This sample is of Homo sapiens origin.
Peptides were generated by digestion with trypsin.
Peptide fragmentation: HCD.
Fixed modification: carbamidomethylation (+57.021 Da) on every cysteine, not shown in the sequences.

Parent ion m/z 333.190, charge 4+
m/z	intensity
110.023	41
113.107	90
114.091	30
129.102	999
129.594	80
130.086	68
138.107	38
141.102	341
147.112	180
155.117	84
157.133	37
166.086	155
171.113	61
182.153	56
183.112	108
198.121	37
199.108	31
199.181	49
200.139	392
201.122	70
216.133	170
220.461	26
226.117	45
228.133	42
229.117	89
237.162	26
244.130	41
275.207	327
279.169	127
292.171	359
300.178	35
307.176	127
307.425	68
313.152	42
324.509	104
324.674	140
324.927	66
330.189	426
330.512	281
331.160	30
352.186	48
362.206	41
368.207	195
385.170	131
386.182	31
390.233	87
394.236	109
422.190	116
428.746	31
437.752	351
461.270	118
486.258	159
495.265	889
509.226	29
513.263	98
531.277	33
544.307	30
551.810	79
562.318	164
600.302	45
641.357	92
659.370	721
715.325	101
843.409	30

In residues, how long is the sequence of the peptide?
12 residues in total.

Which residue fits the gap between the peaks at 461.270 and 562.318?
The residue matching the gap of 101.048 is threonine (T), residue mass 101.048.

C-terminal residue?
K, that is, lysine.

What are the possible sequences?
NILDSKPTAN[+0.9840]KK
Estimated probability: 99%

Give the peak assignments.
129.10 = y1-H2O; 129.59 = y2-NH3++; 130.09 = y1-NH3; 138.11 = y2++; 147.11 = y1; 171.11 = int. PT-CO; 198.12 = int. SK-H2O; 199.11 = int. PT; 200.14 = a2; 201.12 = int. LD-CO; 216.13 = int. SK; 220.46 = y6+++; 228.13 = b2; 229.12 = int. LD; 244.13 = int. N[+0.9840]K; 275.21 = y2; 292.17 = y8+++; 313.15 = int. DSK-H2O; 330.19 = y6++; 330.51 = y9+++; 331.16 = int. DSK; 368.21 = y10+++; 385.17 = int. PTAN[+0.9840]; 390.23 = y3; 394.24 = y7++; 428.75 = y8-H2O++; 437.75 = y8++; 461.27 = y4; 486.26 = y9-H2O++; 495.27 = y9++; 513.26 = int. PTAN[+0.9840]K; 544.31 = y5-H2O; 551.81 = y10++; 562.32 = y5; 641.36 = y6-H2O; 659.37 = y6

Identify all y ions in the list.
y1, y2, y3, y4, y5, y6, y7, y8, y9 and y10.